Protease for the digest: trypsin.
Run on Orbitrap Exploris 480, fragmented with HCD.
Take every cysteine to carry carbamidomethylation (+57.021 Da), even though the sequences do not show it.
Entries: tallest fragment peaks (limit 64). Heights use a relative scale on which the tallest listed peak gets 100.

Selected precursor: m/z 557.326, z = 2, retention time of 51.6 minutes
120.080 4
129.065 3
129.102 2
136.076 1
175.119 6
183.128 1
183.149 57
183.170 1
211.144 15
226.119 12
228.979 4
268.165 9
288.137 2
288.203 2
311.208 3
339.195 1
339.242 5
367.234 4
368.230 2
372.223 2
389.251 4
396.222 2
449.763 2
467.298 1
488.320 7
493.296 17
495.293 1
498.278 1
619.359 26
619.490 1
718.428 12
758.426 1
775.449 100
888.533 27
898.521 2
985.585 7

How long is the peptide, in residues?
Its length is 11 residues.

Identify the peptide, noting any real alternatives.
GAPIGVMVTLR
Estimated probability: 0.99
Lower-ranked matches: none close

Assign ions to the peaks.
b2 (129.065), y1 (175.119), internal-PI-CO (183.149), internal-PI (211.144), b3 (226.119), internal-PIG (268.165), internal-GVM (288.137), y2 (288.203), internal-PIGV (367.234), a5 (368.230), y3-NH3 (372.223), y3 (389.251), b5 (396.222), a6 (467.298), y4 (488.320), y9²⁺ (493.296), b6 (495.293), internal-PIGVM (498.278), y5 (619.359), y6 (718.428), y7-NH3 (758.426), y7 (775.449), y8 (888.533), y9 (985.585)